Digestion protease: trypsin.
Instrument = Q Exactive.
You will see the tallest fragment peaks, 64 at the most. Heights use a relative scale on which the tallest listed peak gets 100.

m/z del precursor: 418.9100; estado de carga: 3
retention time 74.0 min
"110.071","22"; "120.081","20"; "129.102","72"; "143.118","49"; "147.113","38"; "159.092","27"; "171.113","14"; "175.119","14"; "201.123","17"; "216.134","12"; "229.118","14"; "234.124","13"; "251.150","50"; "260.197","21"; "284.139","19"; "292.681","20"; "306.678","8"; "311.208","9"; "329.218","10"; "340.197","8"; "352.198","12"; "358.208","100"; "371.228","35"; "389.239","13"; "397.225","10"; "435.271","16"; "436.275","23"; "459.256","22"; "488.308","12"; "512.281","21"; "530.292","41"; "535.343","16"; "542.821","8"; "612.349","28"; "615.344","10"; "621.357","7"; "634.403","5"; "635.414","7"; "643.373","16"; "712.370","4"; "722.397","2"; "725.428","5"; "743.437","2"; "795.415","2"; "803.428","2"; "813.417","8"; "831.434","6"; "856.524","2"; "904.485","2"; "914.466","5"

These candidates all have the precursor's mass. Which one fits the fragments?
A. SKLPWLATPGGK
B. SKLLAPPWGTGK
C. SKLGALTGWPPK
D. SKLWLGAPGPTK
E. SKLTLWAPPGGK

A, which is SKLPWLATPGGK.

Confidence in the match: very strong, 99%
What each peak is: 129.102 [y1-H2O] | 147.113 [y1] | 159.092 [immonium W] | 216.134 [b2] | 306.678 [b5++] | 311.208 [b3-H2O] | 329.218 [b3] | 340.197 [y4-H2O] | 358.208 [y4] | 397.225 [internal LPW] | 459.256 [y5] | 512.281 [y6-H2O] | 530.292 [y6] | 612.349 [b5] | 643.373 [y7] | 725.428 [b6]